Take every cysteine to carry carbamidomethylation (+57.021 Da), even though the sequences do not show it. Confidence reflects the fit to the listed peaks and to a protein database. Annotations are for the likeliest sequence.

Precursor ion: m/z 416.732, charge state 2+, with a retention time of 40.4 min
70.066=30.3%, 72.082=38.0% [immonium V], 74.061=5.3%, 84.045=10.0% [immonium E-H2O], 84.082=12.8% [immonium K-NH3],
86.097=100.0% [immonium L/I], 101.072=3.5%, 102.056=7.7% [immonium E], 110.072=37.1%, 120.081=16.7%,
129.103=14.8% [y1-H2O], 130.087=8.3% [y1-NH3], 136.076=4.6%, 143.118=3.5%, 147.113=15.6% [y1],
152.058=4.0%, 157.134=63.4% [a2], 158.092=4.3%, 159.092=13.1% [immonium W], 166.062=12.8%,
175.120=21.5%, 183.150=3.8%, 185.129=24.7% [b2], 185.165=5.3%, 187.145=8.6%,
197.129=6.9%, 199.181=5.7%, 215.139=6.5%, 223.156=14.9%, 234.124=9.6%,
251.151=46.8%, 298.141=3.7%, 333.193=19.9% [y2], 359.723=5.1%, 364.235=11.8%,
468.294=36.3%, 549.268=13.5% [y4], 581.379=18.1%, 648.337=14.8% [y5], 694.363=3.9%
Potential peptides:
#1 ALVSEWK, probability 0.95
Monoisotopic mass: 831.4491 Da; Explained intensity: 52%; Bonds covered: 4 of 6; Species: Homo sapiens; Neutral mass: 831.449 Da; Order not fixed by the main ion series: A1-L2, S4-E5

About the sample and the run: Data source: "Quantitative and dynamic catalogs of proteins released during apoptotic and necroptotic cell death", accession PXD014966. Material from Homo sapiens was analysed. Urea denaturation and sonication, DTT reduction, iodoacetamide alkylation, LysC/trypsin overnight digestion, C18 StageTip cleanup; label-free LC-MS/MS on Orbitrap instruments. Conditions of this sample: time: 1 h; method: label-free. The protease here was trypsin. Method used for fragmentation: HCD.